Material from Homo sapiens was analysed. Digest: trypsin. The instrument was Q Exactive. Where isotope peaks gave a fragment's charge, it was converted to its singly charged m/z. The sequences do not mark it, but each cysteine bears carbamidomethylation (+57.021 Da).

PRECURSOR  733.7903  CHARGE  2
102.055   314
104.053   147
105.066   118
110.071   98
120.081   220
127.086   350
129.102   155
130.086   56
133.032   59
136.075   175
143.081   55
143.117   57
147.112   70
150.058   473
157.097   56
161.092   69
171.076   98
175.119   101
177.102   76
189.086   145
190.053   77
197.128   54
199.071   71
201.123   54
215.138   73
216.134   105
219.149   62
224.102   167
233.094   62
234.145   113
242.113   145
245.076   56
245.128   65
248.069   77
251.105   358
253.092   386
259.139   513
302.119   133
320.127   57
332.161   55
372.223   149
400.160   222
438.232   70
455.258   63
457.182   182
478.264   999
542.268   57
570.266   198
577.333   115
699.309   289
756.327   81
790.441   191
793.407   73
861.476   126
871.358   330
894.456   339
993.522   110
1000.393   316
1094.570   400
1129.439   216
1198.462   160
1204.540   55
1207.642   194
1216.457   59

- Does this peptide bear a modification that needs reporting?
  No, none to report.

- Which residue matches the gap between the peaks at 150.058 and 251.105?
  The observed gap, 101.047, agrees with the residue mass of threonine (T), 101.048.

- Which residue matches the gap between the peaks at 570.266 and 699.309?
  The gap is 129.043, which matches glutamate (E), residue mass 129.043.

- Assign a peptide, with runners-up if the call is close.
  DHFGLEGDEESTM
Conf.: 0.99

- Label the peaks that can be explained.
  150.058	y1
253.092	b2
251.105	y2
871.358	b8
1000.393	b9
102.055	imm(E)
699.309	b6
400.160	b3
120.081	imm(F)
1129.439	b10
570.266	b5
457.182	b4
1198.462	b11-H2O
104.053	imm(M)
110.071	imm(H)
756.327	b7
233.094	y2-H2O
542.268	a5
320.127	y3-H2O